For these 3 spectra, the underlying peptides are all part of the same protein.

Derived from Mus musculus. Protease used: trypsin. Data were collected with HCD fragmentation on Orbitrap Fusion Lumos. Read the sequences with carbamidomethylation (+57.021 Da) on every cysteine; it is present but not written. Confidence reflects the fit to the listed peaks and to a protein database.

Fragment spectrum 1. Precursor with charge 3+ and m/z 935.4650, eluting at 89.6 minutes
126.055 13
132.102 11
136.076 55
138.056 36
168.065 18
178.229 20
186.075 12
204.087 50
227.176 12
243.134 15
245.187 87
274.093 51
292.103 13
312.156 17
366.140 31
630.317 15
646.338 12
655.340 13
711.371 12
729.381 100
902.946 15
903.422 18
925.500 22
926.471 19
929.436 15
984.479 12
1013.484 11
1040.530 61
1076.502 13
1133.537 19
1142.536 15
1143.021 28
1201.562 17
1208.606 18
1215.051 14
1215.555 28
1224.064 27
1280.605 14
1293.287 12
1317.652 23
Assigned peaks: 132.102 [y(1) +L] | 245.187 [y(2) +I] | 243.134 [b(2) +IE] | 630.317 [b(6)] | 729.381 [b(7) +V] | 925.500 [b(9) +PV] | 1040.530 [b(10) +D] | 1208.606 [b(12) +PA] | 655.340 [b(13)²⁺ +T] | 902.946 [b(17)²⁺] | 984.479 [b(18)²⁺ +Y] | 1142.536 [b(22)²⁺] | 1224.064 [b(23)²⁺ +Y] | 1280.605 [b(24)²⁺ +I] | 227.176 [y(2)-H2O] | 711.371 [b(7)-H2O] | 646.338 [b(13)-H2O²⁺] | 1133.537 [b(22)-H2O²⁺] | 1215.051 [b(23)-H2O²⁺] | 1215.555 [b(23)-NH3²⁺] | 312.156 [PVD internal] | 136.076 [immonium Y]
Putative peptide: IEGSDKVPVDPATYGQFYGGDSYIIL
Certainty: secure

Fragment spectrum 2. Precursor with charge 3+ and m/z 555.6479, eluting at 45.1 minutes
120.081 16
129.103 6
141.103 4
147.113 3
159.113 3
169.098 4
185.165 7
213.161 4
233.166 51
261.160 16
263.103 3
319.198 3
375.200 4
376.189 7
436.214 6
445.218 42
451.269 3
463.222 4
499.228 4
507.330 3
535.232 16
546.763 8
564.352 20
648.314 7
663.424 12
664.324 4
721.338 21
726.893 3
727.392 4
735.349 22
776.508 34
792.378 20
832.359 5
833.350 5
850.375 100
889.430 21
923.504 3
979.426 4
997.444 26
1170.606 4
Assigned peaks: 147.113 [y(1) +K] | 319.198 [y(3) +TA] | 664.324 [y(6) +TED] | 721.338 [y(7) +G] | 792.378 [y(8) +A] | 889.430 [y(9) +P] | 445.218 [y(9)²⁺] | 1170.606 [y(12) +PAL] | 726.893 [y(15)²⁺ +GPK] | 213.161 [b(2) +VL] | 663.424 [b(7)] | 776.508 [b(8) +L] | 129.103 [y(1)-H2O] | 436.214 [y(9)-H2O²⁺] | 185.165 [a(2)] | 507.330 [PKPAL internal] | 727.392 [y(15)²⁺ iso1]
Putative peptide: VLGPKPALPAGTEDTAK
Certainty: secure

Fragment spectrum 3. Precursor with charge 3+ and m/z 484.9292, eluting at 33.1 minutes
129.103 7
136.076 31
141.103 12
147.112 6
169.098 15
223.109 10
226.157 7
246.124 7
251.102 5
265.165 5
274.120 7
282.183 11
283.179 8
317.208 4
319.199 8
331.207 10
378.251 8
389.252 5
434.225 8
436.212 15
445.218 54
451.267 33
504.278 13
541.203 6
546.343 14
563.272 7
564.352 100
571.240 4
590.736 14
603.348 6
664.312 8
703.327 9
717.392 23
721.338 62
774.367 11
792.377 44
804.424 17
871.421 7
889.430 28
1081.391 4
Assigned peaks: 147.112 [y(1) +K] | 319.199 [y(3) +TA] | 434.225 [y(4) +D] | 563.272 [y(5) +E] | 664.312 [y(6) +T] | 721.338 [y(7) +G] | 792.377 [y(8) +A] | 889.430 [y(9) +P] | 445.218 [y(9)²⁺] | 283.179 [b(3) +GPK] | 451.267 [b(5) +PA] | 564.352 [b(6) +L] | 331.207 [b(7)²⁺ +P] | 129.103 [y(1)-H2O] | 703.327 [y(7)-H2O] | 774.367 [y(8)-H2O] | 871.421 [y(9)-H2O] | 436.212 [y(9)-H2O²⁺] | 265.165 [b(3)-H2O] | 546.343 [b(6)-H2O] | 141.103 [PA-CO internal] | 169.098 [PA internal] | 226.157 [PK internal] | 282.183 [PAL internal] | 571.240 [PAGTED internal]
Putative peptide: GPKPALPAGTEDTAK
Certainty: secure

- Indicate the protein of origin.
  Gelsolin (GSN, Q3SX14, Bos taurus).

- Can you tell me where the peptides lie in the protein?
  VLGPKPALPAGTEDTAK (222-238), GPKPALPAGTEDTAK (224-238), IEGSDKVPVDPATYGQFYGGDSYIIL (401-426).

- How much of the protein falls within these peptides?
  The sequence coverage is 43 of 731 residues, equal to 6%.